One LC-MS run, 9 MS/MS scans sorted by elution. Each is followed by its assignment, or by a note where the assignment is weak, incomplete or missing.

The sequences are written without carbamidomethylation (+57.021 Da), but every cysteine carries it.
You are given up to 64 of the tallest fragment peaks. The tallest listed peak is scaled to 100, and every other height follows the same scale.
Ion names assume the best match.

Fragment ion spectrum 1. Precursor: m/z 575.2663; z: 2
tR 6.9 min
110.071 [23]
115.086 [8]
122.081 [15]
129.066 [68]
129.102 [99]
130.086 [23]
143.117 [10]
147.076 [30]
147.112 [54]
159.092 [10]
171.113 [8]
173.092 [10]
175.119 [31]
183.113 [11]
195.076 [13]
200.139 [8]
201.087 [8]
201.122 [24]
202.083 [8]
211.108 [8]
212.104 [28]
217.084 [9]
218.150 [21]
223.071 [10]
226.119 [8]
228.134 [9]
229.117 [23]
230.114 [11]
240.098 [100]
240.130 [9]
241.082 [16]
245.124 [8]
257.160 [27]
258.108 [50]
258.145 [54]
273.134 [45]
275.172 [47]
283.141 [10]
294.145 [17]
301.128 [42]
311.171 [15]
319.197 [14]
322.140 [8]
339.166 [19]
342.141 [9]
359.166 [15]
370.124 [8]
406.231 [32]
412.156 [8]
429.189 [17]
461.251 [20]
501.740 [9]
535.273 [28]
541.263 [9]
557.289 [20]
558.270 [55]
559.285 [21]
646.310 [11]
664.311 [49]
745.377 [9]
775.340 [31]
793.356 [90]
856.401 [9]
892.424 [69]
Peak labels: 129.102 -> y1-H2O, 130.086 -> y1-NH3, 147.112 -> y1, 173.092 -> internal-TA, 200.139 -> y2-H2O, 201.122 -> y2-NH3, 211.108 -> internal-VE-H2O, 218.150 -> y2, 228.134 -> internal-QV, 229.117 -> internal-VE, 230.114 -> a2, 240.098 -> b2-H2O, 241.082 -> b2-NH3, 258.108 -> b2, 319.197 -> y3, 339.166 -> b3-H2O, 406.231 -> y4, 501.740 -> y9-H2O++, 535.273 -> y5, 646.310 -> y6-H2O, 664.311 -> y6, 775.340 -> y7-H2O, 793.356 -> y7, 892.424 -> y8
Likeliest peptide: EQVEEESTAK
How sure: secure
PTMs: none; Error: -1.4 ppm; Bond coverage: 8 of 9; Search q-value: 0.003; Neutral mass: 1148.518 Da

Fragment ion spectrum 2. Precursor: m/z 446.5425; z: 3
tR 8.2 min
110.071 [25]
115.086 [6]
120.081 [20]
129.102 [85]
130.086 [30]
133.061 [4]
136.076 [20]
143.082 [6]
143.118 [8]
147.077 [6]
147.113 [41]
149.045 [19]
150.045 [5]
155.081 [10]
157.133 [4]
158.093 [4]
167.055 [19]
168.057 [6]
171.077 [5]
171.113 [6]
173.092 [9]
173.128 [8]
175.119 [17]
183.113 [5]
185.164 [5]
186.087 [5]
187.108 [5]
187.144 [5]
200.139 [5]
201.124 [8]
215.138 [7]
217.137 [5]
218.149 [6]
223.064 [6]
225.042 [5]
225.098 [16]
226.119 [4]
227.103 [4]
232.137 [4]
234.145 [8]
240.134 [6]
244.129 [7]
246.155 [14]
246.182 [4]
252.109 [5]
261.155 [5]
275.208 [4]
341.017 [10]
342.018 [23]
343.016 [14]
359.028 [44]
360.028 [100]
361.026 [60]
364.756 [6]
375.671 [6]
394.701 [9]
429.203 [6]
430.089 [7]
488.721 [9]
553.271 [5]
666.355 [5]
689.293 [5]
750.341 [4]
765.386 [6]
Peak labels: none made
Likeliest peptide: none found
Neutral mass: 1336.606 Da

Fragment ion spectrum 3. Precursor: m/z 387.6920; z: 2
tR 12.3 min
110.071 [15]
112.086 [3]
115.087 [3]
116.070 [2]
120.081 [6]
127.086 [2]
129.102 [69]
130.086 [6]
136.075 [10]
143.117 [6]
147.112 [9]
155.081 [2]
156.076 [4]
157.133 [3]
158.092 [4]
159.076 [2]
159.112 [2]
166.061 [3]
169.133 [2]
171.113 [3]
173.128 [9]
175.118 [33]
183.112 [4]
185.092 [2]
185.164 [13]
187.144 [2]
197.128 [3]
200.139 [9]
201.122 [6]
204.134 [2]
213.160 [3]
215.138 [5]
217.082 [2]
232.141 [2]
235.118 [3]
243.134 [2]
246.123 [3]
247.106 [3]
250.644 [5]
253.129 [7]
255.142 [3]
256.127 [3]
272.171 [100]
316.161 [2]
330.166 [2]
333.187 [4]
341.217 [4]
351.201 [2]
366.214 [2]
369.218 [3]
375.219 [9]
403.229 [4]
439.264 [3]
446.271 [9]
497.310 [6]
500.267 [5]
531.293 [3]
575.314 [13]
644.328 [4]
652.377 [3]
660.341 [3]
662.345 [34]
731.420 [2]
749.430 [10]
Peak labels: none made
Likeliest peptide: no reliable match
Neutral mass: 773.369 Da

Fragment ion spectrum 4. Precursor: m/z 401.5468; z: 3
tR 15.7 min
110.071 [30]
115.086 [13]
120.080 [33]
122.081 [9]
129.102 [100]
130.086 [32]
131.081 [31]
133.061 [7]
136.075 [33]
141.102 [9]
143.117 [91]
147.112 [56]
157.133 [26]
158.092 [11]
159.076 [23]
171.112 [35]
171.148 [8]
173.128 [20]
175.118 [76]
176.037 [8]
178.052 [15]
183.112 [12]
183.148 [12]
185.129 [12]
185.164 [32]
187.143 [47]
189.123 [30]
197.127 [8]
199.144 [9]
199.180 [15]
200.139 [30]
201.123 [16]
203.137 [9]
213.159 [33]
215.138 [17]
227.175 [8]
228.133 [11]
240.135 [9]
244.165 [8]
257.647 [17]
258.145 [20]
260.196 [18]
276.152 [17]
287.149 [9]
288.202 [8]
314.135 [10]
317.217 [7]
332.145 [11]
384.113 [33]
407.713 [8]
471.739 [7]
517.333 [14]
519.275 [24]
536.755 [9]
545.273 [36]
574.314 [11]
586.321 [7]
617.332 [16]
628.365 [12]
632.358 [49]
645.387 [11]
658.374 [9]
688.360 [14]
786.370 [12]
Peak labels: none made
Likeliest peptide: no reliable match
Neutral mass: 1201.619 Da

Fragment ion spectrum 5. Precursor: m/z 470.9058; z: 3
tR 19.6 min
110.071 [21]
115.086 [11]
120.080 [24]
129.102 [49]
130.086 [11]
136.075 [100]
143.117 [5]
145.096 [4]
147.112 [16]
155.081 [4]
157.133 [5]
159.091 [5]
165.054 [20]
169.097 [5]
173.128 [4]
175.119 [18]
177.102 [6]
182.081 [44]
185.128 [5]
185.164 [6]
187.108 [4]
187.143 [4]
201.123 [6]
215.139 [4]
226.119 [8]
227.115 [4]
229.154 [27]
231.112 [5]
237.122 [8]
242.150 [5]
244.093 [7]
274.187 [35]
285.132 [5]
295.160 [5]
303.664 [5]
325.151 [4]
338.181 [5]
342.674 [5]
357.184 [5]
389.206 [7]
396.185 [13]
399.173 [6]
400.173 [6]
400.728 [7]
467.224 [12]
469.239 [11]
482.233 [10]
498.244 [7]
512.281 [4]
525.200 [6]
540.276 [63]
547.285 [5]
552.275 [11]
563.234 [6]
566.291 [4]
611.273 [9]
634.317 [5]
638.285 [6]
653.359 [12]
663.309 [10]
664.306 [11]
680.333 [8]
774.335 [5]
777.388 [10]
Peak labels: none made
Likeliest peptide: unknown
Neutral mass: 1409.696 Da

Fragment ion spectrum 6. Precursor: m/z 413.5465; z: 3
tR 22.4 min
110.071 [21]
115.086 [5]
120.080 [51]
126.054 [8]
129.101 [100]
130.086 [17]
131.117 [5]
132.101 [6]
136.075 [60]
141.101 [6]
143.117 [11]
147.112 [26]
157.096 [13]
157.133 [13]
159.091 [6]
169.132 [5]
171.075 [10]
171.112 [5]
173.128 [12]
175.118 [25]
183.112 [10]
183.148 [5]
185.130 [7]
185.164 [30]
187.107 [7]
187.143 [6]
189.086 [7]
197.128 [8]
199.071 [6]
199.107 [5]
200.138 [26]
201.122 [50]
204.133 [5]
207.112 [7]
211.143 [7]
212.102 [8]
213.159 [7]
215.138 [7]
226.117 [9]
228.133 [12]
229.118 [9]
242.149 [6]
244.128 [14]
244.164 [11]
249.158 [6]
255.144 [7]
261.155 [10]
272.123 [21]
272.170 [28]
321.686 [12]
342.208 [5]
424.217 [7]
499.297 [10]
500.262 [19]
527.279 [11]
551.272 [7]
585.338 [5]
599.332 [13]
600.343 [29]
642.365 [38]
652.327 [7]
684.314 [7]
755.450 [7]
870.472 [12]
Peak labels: 129.101 -> y1-H2O, 130.086 -> y1-NH3, 136.075 -> immonium Y, 147.112 -> y1, 189.086 -> a2, 199.071 -> b2-H2O, 244.128 -> y2-NH3, 261.155 -> y2, 424.217 -> y3, 652.327 -> y5, 684.314 -> b6-H2O
Likeliest peptide: ESELKDLYNK
How sure: favoured
Neutral mass: 1237.618 Da

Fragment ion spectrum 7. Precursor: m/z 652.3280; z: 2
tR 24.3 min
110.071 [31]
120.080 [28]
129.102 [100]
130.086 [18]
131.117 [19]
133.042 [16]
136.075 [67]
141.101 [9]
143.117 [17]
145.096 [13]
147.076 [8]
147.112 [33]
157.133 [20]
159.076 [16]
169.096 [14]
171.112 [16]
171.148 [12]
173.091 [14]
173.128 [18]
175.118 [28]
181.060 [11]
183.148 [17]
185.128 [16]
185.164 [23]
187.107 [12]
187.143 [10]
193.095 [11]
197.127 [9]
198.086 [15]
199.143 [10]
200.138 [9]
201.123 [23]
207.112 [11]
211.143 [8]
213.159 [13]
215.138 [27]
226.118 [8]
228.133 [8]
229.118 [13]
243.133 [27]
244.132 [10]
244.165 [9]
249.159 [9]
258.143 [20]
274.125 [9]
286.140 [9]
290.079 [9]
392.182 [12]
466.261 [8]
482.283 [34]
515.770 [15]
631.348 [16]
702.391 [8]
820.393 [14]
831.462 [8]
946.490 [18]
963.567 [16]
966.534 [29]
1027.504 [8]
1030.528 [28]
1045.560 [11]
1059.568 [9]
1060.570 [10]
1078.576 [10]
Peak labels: none made
Likeliest peptide: no reliable match
Neutral mass: 1302.641 Da

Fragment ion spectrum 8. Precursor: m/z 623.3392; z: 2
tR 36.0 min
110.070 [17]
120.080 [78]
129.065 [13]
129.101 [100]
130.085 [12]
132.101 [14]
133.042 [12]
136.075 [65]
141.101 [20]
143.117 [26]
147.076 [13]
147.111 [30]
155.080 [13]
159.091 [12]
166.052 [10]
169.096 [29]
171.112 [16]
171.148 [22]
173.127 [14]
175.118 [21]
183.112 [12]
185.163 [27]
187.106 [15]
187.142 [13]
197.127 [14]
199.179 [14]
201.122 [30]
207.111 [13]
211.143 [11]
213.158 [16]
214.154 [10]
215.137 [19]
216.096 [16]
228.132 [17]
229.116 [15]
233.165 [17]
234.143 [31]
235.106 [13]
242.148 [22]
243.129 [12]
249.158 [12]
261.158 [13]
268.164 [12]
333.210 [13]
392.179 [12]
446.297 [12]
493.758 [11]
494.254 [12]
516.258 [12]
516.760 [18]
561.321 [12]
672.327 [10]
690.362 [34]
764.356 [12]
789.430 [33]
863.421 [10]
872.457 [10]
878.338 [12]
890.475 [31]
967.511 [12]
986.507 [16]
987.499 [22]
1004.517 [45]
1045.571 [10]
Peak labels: 129.065 -> b2, 129.101 -> y1-H2O, 130.085 -> y1-NH3, 147.111 -> y1, 214.154 -> a3, 234.143 -> y2, 242.148 -> b3, 333.210 -> y3, 446.297 -> y4, 493.758 -> y9-H2O++, 494.254 -> y9-NH3++, 561.321 -> y5, 690.362 -> y6, 789.430 -> y7, 872.457 -> y8-H2O, 890.475 -> y8, 986.507 -> y9-H2O, 987.499 -> y9-NH3, 1004.517 -> y9
Likeliest peptide: AGINTVEDLVSK
How sure: secure
PTMs: none; Error: +2.1 ppm; Bond coverage: 10 of 11; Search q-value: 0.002; Neutral mass: 1244.664 Da

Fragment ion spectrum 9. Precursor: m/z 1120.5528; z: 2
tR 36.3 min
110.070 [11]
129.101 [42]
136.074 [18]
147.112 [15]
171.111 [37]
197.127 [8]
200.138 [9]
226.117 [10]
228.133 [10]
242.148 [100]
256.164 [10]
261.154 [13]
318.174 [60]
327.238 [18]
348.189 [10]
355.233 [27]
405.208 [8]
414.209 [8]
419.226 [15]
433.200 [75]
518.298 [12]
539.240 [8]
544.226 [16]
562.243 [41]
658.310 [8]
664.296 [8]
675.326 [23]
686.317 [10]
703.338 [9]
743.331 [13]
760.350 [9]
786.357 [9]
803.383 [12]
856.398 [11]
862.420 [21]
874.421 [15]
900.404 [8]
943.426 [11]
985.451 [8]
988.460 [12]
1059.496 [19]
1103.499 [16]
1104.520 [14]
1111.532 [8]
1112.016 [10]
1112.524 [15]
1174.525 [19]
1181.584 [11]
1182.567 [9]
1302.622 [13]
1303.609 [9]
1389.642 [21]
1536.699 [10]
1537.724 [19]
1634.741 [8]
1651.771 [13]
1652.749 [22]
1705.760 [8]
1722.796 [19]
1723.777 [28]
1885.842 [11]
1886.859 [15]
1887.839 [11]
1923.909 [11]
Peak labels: none made
Likeliest peptide: unassigned
Neutral mass: 2239.091 Da

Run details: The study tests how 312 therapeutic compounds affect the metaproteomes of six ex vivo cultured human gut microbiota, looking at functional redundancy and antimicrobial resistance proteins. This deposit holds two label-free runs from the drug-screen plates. Conditions of this sample: organism: human gut metagenome; material: feces (ex vivo cultured gut microbiota). Proteins were digested with trypsin. The fragmentation method was HCD, and the measurements were made on Orbitrap Exploris 480.